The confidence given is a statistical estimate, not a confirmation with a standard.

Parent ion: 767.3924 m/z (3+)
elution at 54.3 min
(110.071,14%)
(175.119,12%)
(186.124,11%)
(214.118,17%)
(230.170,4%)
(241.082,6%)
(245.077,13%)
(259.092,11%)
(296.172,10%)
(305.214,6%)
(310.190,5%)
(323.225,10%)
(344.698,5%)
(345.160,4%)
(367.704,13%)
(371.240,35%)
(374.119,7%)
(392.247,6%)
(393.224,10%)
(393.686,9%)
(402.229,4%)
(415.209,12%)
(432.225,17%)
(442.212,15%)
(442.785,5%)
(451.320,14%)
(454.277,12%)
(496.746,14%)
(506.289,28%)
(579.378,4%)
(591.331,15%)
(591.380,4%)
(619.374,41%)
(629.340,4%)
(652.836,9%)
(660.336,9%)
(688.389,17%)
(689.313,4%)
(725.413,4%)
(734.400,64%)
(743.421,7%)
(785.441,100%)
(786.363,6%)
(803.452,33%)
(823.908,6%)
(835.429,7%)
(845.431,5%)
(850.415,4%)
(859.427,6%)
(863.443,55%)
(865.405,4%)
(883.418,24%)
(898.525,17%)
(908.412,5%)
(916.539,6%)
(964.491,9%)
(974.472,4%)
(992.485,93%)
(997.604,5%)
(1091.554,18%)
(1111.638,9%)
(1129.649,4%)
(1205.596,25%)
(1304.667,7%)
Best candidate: (+304.21)-SNLDEEVNVIPPHT(+79.97)PVR
Probability: 99%
Molecular formula: C91[13C]7H160N25[15N]2O34P
Calculated mass: 2299.1534 Da
Precursor mass error: +0.8 ppm
Backbone bonds with an ion: 14 of 16
Source protein: Retinoblastoma-associated protein (RB1, P06400)
Neutral mass: 2299.155 Da
Marked peaks: y7-H3PO4 = 785.441; b6 = 992.485; b4 = 734.400; b5 = 863.443; b3 = 619.374; y3 = 371.240; b2 = 506.289; b8 = 1205.596; y7 = 883.418; b7 = 1091.554; y8-H3PO4 = 898.525; y6-H3PO4 = 688.389; internal VN = 214.118; y5-H3PO4 = 591.331; y7(2+) = 442.212; imm H = 110.071; internal DE = 245.077; y1 = 175.119; y4-H3PO4 = 454.277; y3(2+) = 186.124; internal EE = 259.092; y5-H3PO4(2+) = 296.172; y7-H3PO4(2+) = 393.224; a6 = 964.491; y10-H3PO4 = 1111.638; y6(2+) = 393.686; internal DEE = 374.119; b9 = 1304.667; b1 = 392.247; internal EE-H2O = 241.082; intact tag = 305.214; y6 = 786.363; y6-H3PO4(2+) = 344.698; b5-H2O = 845.431; y5 = 689.313; b6-H2O = 974.472; y7-H2O = 865.405; y5(2+) = 345.160; a3 = 591.380

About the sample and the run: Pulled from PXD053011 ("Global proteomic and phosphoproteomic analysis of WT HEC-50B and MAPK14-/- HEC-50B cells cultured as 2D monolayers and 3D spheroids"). The sample comes from Homo sapiens. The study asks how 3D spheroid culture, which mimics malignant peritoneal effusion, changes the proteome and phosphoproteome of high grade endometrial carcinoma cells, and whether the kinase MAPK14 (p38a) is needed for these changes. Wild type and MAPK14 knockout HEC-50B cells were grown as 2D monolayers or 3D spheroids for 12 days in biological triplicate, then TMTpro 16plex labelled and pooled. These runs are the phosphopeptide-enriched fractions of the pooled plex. Conditions of this sample: strain: HEC-50B; material: cells; time: 12 days culture; extract: phosphopeptides (Fe-NTA enrichment); mixed conditions: wild type and MAPK14 knockout, 2D monolayer and 3D spheroid; fraction: 1. Cleavage enzyme: trypsin. MS instrument: Orbitrap Exploris 480 | fragmentation: HCD.